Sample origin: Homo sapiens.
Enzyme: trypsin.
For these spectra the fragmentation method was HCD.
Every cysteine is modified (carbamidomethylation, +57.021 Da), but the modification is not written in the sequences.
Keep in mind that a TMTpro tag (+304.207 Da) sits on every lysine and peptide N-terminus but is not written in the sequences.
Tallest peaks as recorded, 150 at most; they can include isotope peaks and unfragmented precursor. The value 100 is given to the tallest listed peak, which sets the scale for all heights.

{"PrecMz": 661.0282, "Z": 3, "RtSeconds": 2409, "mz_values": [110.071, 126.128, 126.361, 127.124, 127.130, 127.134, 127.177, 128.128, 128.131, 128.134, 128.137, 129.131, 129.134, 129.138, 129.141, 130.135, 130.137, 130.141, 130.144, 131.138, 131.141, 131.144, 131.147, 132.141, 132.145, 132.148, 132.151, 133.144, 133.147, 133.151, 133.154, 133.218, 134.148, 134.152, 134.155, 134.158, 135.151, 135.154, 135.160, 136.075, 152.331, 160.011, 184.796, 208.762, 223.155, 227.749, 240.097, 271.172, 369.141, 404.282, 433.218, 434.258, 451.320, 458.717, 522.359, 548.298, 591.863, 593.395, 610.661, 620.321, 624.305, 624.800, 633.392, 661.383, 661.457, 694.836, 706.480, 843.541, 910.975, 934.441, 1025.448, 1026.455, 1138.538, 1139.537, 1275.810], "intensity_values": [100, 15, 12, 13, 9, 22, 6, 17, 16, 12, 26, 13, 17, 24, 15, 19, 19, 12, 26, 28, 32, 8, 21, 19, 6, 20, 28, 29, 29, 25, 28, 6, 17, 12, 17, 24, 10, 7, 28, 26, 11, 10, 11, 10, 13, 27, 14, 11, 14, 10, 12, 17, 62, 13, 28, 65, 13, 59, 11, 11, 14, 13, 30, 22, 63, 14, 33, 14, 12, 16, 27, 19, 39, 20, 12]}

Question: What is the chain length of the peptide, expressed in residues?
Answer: It has 13 residues.

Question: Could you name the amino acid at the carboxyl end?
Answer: It is lysine (K).

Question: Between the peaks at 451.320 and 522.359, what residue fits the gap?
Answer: Gap: 71.039 | Match: alanine (A) | Residue mass: 71.037

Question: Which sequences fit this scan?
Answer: DAEGSTCLHLAAK
Certainty: confident, 99%
Lower-ranked matches: -

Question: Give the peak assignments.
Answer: H immonium at 110.071 | tag reporter at 126.128 | tag reporter at 127.124 | tag reporter at 127.130 | tag reporter at 127.134 | tag reporter at 128.128 | tag reporter at 128.131 | tag reporter at 128.134 | tag reporter at 128.137 | tag reporter at 129.131 | tag reporter at 129.134 | tag reporter at 129.138 | tag reporter at 129.141 | tag reporter at 130.135 | tag reporter at 130.137 | tag reporter at 130.141 | tag reporter at 130.144 | tag reporter at 131.138 | tag reporter at 131.141 | tag reporter at 131.144 | tag reporter at 131.147 | tag reporter at 132.141 | tag reporter at 132.145 | tag reporter at 132.148 | tag reporter at 132.151 | tag reporter at 133.144 | tag reporter at 133.147 | tag reporter at 133.151 | tag reporter at 133.154 | tag reporter at 134.148 | tag reporter at 134.152 | tag reporter at 134.155 | tag reporter at 134.158 | tag reporter at 135.151 | tag reporter at 135.154 | tag reporter at 135.160 | y1 at 451.320 | y2 at 522.359 | y3 at 593.395 | b3 at 620.321 | b10(2+) at 694.836 | y4 at 706.480 | y5 at 843.541 | b7 at 1025.448 | b7 M+1 at 1026.455 | b8 at 1138.538 | b8 M+1 at 1139.537